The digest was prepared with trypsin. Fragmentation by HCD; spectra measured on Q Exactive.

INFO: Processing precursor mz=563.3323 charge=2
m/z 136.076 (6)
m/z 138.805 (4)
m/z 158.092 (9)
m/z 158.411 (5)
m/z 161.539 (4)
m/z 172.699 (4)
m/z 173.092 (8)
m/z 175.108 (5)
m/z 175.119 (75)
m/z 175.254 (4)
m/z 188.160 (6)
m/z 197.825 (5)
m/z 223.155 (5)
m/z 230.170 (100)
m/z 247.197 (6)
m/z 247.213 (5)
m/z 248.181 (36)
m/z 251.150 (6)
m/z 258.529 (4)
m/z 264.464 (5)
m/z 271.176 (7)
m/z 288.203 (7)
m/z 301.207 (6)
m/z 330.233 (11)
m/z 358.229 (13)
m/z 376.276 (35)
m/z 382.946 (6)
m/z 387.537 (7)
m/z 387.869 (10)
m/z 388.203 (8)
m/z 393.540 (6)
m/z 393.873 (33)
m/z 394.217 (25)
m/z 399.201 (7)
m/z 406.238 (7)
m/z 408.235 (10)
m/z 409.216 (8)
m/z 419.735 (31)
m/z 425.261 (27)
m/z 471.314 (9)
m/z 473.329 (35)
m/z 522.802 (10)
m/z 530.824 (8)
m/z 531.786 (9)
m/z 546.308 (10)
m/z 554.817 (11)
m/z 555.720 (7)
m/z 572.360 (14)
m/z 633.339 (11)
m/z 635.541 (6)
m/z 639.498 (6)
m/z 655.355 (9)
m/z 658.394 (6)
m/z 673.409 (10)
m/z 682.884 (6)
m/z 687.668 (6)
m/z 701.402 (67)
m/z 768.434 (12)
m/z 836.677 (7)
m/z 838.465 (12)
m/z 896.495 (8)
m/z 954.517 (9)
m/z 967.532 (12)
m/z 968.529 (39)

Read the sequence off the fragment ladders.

The precursor is at m/z 563.3323, its charge is 2+, and its neutral mass is 1124.650 Da.

y series from the C-terminal end, starting value H2O + H+ (19.018):
y1 175.119: +156.101 = R
y2 288.203: +113.084 = L/I
y3 425.261: +137.058 = H
y5 655.355: +230.094 = a gap that could be E + T, or M + V
y6 768.434: +113.079 = L/I
Intact peptide (MH+) less the final y ion: 357.22 = Q with the terminal +229.16

In the b series, reading runs from the N-terminus and begins at a proton (1.007):
b1 358.229: +357.222 = Q with the terminal +229.16
b2 471.314: +113.085 = L/I
b3 572.360: +101.046 = T
b4 701.402: +129.042 = E
b5 838.465: +137.063 = H
The last b ion falls 269.18 short of MH+ minus water, which corresponds to a gap that could be L/I + R

Sequence matched: (+229.16)-QLTEHLR (theoretical mass 1124.650 Da). The masses do not tell L from I, so that choice is not read from the ladders.

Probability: 0.99
Ion assignments:
175.119 → y1
288.203 → y2
425.261 → y3
655.355 → y5
768.434 → y6
358.229 → b1
471.314 → b2
572.360 → b3
701.402 → b4
838.465 → b5
419.735 → b5^2+
158.092 → y1-17
271.176 → y2-17
408.235 → y3-17
330.233 → a1
673.409 → a4
554.817 → prec-17^2+
230.170 → whole tag